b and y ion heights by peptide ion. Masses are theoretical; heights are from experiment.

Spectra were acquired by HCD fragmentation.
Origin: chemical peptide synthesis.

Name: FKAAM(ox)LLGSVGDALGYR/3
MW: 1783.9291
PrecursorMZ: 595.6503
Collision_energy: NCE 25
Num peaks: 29
175.12 2 y1
276.17 5 b2
283.14 2 b5(2+)
338.18 2 y2
339.69 6 b6(2+)
395.20 35 y3
396.23 2 b7(2+)
424.74 3 b8(2+)
425.72 5 y8(2+)
468.25 6 b9(2+)
497.75 2 y10(2+)
508.29 26 y4
517.79 2 b10(2+)
546.30 3 b11(2+)
554.29 2 y11(2+)
565.28 3 b5
579.32 16 y5
603.81 9 b12(2+)
639.33 7 b13(2+)
678.36 18 b6
684.35 2 y13(2+)
694.35 18 y6
751.37 100 y7
791.45 14 b7
848.47 10 b8
850.44 11 y8
935.50 19 b9
937.47 7 y9
994.50 28 y10

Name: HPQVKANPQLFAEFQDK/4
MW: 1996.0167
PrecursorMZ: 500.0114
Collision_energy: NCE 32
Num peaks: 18
147.11 17 y1
235.12 30 b2
262.14 29 y2
291.50 8 b8(3+)
334.18 8 b9(3+)
388.21 35 b7(2+)
390.20 21 y3
436.74 17 b8(2+)
462.25 14 b4
500.77 94 b9(2+)
537.27 74 y4
557.31 60 b10(2+)
630.85 10 b11(2+)
666.31 56 y5
737.35 100 y6
775.42 13 b7
884.41 39 y7
997.50 13 y8

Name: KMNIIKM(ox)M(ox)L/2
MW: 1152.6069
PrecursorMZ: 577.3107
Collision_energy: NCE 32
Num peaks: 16
132.10 9 y1
260.14 40 b2
279.14 42 y2
374.19 26 b3
426.17 69 y3
438.25 9 b7(2+)
487.27 53 b4
511.76 20 b8(2+)
554.27 100 y4
600.35 79 b5
667.35 79 y5
728.45 47 b6
780.44 28 y6
875.48 8 b7
894.48 71 y7
1025.52 38 y8

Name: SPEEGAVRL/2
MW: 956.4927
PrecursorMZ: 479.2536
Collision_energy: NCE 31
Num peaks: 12
132.10 57 y1
185.09 44 b2
288.20 8 y2
314.13 17 b3
387.27 12 y3
435.74 69 y8(2+)
443.18 4 b4
458.31 10 y4
515.33 71 y5
644.37 82 y6
773.42 100 y7
870.47 10 y8

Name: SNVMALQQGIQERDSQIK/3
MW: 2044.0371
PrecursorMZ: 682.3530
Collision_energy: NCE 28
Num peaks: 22
147.11 4 y1
202.08 60 b2
260.20 3 y2
301.15 33 b3
432.19 3 b4
475.29 6 y4
502.26 1 y8(2+)
503.23 6 b5
558.80 1 y9(2+)
587.31 8 y10(2+)
616.31 1 b6
651.34 13 y11(2+)
715.37 25 y12(2+)
746.42 1 y6
771.92 52 y13(2+)
807.43 92 y14(2+)
872.43 2 b8
872.95 100 y15(2+)
922.49 26 y16(2+)
1003.52 3 y8
1173.62 5 y10
1301.68 1 y11

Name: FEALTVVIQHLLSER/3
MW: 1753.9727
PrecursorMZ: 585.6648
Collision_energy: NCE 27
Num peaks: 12
175.12 9 y1
277.12 55 b2
348.16 30 b3
498.29 13 y8(2+)
547.82 17 y9(2+)
597.35 28 y10(2+)
647.88 50 y11(2+)
704.42 31 y12(2+)
739.94 100 y13(2+)
754.42 19 y6
804.46 20 y14(2+)
995.56 14 y8

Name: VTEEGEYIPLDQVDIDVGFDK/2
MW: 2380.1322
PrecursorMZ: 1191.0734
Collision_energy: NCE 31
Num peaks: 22
147.11 1 y1
201.12 4 b2
262.14 5 y2
330.17 2 b3
409.21 3 y3
459.21 4 b4
466.23 12 y4
565.30 15 y5
645.27 10 b6
680.33 21 y6
730.87 4 y13(2+)
793.41 13 y7
808.34 11 b7
908.44 15 y8
921.42 4 b8
1007.50 6 y9
1135.56 5 y10
1250.59 7 y11
1460.73 100 y13
1573.81 9 y14
1736.87 3 y15
1922.94 2 y17

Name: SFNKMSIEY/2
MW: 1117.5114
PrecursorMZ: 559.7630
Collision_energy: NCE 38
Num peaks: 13
182.08 100 y1
235.11 20 b2
311.12 3 y2
348.16 2 b6(2+)
349.15 9 b3
424.21 1 y3
477.25 11 b4
608.29 18 b5
695.32 25 b6
770.38 3 y6
808.40 4 b7
884.42 3 y7
937.44 1 b8

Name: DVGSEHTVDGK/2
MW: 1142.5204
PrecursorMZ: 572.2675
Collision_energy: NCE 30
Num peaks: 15
147.11 21 y1
204.13 79 y2
215.10 30 b2
272.12 8 b3
319.16 15 y3
465.22 84 y9(2+)
514.75 32 y10(2+)
519.28 12 y5
656.34 24 y6
726.31 23 b7
785.38 13 y7
825.37 10 b8
872.41 17 y8
929.43 100 y9
940.40 52 b9

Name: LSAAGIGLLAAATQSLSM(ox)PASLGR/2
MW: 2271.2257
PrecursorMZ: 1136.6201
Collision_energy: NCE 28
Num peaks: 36
175.12 6 y1
201.12 1 b2
232.14 27 y2
272.16 1 b3
343.20 3 b4
345.22 13 y3
400.22 17 b5
432.26 18 y4
503.29 2 y5
513.30 16 b6
570.32 18 b7
600.35 100 y6
683.41 30 b8
747.38 16 y7
796.49 16 b9
834.41 31 y8
867.53 16 b10
880.47 1 y18(2+)
938.57 13 b11
947.50 14 y9
1001.04 1 y21(2+)
1009.60 9 b12
1034.53 29 y10
1110.65 3 b13
1162.59 18 y11
1238.71 5 b14
1263.64 35 y12
1325.74 4 b15
1334.67 41 y13
1405.71 39 y14
1476.75 39 y15
1525.86 6 b17
1589.83 23 y16
1672.89 4 b18
1702.92 6 y17
1759.94 16 y18

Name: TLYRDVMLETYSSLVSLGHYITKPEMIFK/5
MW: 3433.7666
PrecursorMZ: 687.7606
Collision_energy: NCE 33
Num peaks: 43
147.11 26 y1
147.59 3 y2(2+)
215.14 49 b2
294.18 21 y2
374.70 7 b6(2+)
382.70 8 y6(2+)
407.27 7 y3
440.22 11 b7(2+)
496.77 9 b8(2+)
497.28 5 y8(2+)
538.31 10 y4
555.30 14 y14(3+)
561.29 9 b9(2+)
588.32 12 y15(3+)
626.02 6 y16(3+)
635.35 11 y10(2+)
649.33 15 b5
655.03 7 y17(3+)
667.35 6 y5
684.04 8 y18(3+)
703.88 11 y11(2+)
732.39 40 y12(2+)
738.39 6 y19(3+)
748.40 52 b6
764.40 33 y6
772.08 6 y20(3+)
788.93 16 y13(2+)
832.45 100 y14(2+)
879.44 92 b7
881.98 59 y15(2+)
892.50 10 y7
938.52 18 y16(2+)
982.04 23 y17(2+)
992.52 30 b8
993.54 27 y8
1025.56 35 y18(2+)
1106.63 12 y9
1107.09 7 y19(2+)
1121.57 19 b9
1157.61 8 y20(2+)
1222.61 9 b10
1269.69 10 y10
1463.77 5 y12